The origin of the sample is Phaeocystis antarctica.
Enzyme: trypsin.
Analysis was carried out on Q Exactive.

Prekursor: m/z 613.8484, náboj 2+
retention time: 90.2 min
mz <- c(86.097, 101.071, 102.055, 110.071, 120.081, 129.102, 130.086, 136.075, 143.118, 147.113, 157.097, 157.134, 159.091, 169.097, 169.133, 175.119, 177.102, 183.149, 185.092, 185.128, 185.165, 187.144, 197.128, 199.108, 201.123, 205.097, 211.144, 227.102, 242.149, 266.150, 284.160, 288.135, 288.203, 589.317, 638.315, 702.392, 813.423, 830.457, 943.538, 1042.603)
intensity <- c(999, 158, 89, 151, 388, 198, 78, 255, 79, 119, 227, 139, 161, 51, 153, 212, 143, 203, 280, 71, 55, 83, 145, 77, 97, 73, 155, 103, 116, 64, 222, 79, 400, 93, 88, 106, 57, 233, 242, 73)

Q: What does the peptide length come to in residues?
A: It contains 10 residues.

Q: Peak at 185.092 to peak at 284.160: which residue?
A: Peak-to-peak difference 99.068; matches valine (V), residue mass 99.068.

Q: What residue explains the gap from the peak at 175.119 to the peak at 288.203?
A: The step is 113.084; leucine or isoleucine (L/I) has residue mass 113.084 and matches it.

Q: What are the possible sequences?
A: SPVLQIWDLR
Conf.: 99%
Runners-up: nothing close

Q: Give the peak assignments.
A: [(175.119, "y1"), (288.203, "y2"), (702.392, "y5"), (830.457, "y6"), (943.538, "y7"), (1042.603, "y8"), (185.092, "b2"), (284.160, "b3"), (813.423, "y6-NH3"), (266.150, "b3-H2O"), (157.097, "a2"), (169.133, "internal PV-CO"), (197.128, "internal PV"), (242.149, "internal LQ"), (86.097, "L/I immonium"), (101.071, "Q immonium"), (159.091, "W immonium")]

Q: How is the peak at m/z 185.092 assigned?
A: The peak at m/z 185.092 is b2: the first 2 residues (SP), charge 1+.

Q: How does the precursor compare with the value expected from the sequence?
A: The calculated m/z is 613.8482, so the error is +0.3 ppm.

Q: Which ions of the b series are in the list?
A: b2 and b3.

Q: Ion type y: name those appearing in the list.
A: y1, y2, y5, y6, y7 and y8.